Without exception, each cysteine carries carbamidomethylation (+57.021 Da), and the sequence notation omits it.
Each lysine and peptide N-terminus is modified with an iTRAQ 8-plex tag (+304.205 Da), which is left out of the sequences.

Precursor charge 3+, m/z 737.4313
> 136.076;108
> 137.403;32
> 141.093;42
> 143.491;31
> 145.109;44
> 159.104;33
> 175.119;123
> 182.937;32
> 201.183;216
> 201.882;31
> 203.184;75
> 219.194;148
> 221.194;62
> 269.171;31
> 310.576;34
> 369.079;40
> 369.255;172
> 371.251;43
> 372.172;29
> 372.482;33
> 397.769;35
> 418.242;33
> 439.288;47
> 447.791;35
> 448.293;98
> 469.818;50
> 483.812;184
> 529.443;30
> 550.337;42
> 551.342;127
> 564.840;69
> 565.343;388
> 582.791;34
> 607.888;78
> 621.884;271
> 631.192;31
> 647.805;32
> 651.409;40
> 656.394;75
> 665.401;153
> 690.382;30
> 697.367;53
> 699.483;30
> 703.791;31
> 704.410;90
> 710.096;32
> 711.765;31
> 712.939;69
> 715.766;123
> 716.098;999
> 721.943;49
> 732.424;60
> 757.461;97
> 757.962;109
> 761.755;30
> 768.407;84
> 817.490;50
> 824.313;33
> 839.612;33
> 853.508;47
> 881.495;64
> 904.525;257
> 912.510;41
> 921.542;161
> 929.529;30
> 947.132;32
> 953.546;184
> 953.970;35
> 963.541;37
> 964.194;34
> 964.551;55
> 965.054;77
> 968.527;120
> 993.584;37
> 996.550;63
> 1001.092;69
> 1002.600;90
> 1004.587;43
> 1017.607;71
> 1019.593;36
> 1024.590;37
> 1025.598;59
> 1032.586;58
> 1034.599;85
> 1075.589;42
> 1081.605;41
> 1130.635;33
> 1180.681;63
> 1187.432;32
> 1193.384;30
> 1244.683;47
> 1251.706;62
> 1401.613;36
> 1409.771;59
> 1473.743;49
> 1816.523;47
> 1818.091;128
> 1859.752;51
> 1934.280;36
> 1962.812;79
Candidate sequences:
#1 KGTAYISIAM[Oxidation]YVIR (99%)
Modifications: oxidation on M10
Matched intensity: 52%
Bond coverage: 12 of 13
Order not fixed by the main ion series: V12-I13
Identified fragments:
p-64^3+ 716.098
b5^2+ 565.343
b6^2+ 621.884
y8-64 904.525
b4^2+ 483.812
b1^2+ 369.255
b7^2+ 665.401
y1 175.119
y8 968.527
b9^2+ isotope 757.962
imm. Y 136.076
b3^2+ 448.293
b9^2+ 757.461
y6-64 704.410
y6 768.407
b7-18^2+ 656.394
y9-64 1017.607
b8-18^2+ 712.939
y7 881.495
y10-64 1180.681
y11-64 1251.706
y13-64 1409.771
y5 697.367
y7-64 817.490
b8^2+ 721.943
b3-18^2+ 439.288
y4 550.337
y9 1081.605
b11^2+ 912.510
b2^2+ 397.769

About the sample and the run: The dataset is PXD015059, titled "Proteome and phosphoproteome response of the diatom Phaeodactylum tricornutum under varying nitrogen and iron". The sample comes from Phaeodactylum tricornutum. Conditions of this sample: material: cells; fraction: fraction 1. The instrument was LTQ Orbitrap Velos.